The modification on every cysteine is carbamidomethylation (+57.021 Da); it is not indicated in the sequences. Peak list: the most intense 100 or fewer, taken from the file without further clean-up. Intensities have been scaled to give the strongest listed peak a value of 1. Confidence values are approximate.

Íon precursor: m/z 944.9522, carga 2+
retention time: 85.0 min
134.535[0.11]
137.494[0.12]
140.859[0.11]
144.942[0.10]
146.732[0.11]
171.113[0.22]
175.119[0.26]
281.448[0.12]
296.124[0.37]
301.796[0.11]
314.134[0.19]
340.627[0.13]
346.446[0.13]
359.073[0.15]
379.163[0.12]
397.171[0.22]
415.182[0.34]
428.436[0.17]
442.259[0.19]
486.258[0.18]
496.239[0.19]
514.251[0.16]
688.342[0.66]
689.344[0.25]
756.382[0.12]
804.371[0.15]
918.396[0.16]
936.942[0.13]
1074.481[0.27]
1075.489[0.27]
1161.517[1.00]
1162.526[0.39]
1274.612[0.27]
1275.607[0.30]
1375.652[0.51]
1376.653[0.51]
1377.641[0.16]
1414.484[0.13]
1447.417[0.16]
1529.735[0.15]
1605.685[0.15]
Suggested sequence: TPDTVTLSGVDDGPMVER
Conf.: almost certain
Formula: C78H129N21O31S; Theoretical neutral mass: 1887.8884 Da; Mass error: +0.8 ppm
Annotation: a2 = 171.113; y1 = 175.119; b3-18 = 296.124; b3 = 314.134; b4-18 = 397.171; b4 = 415.182; a5 = 486.258; b5-18 = 496.239; b5 = 514.251; y6 = 688.342; y6 iso1 = 689.344; y8 = 918.396; y10 = 1074.481; y10 iso1 = 1075.489; y11 = 1161.517; y11 iso1 = 1162.526; y12 = 1274.612; y12 iso1 = 1275.607; y13 = 1375.652; y13 iso1 = 1376.653

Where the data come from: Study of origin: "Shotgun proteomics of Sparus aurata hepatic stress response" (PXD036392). In terms of species, the sample is from Sparus aurata. Recorded for this sample: material: liver; trial: overcrowding; time: 54 days. Enzyme used for proteolysis: trypsin. Analysis was carried out on Q Exactive.